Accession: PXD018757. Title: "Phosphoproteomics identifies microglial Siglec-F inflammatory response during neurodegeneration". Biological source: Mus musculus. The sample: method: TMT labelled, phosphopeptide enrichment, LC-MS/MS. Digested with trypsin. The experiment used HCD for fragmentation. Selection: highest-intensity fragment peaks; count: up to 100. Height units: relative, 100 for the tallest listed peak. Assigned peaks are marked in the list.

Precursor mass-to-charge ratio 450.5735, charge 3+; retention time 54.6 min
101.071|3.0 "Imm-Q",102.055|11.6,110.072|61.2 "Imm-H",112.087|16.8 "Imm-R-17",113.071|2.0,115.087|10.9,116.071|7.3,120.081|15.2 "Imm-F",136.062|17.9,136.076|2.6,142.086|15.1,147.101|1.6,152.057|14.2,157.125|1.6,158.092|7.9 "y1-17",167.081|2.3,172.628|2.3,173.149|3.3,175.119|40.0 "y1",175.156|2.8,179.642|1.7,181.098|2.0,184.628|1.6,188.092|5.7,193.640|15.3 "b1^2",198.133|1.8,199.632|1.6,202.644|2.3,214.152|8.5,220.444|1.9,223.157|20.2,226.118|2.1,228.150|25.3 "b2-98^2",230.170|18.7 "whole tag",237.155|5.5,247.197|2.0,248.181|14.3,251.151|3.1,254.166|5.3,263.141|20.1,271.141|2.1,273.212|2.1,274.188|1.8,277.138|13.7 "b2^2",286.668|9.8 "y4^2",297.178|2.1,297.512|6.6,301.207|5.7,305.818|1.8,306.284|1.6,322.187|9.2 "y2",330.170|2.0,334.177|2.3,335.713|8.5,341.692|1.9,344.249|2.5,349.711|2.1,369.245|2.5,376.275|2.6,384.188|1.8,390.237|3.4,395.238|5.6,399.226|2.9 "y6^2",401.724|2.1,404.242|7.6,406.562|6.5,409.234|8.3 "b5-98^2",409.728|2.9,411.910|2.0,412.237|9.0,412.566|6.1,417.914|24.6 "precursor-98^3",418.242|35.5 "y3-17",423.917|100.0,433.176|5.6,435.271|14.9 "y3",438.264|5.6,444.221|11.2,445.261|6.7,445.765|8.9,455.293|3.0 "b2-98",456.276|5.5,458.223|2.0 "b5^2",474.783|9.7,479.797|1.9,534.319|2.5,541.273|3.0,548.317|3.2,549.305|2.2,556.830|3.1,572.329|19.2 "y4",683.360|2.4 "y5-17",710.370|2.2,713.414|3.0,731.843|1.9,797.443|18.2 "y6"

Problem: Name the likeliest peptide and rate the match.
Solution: [+229.1629]-RS[+79.9663]PQHLFR
Estimated probability: 0.99

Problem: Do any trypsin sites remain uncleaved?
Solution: Yes; the enzyme missed 1, after R1.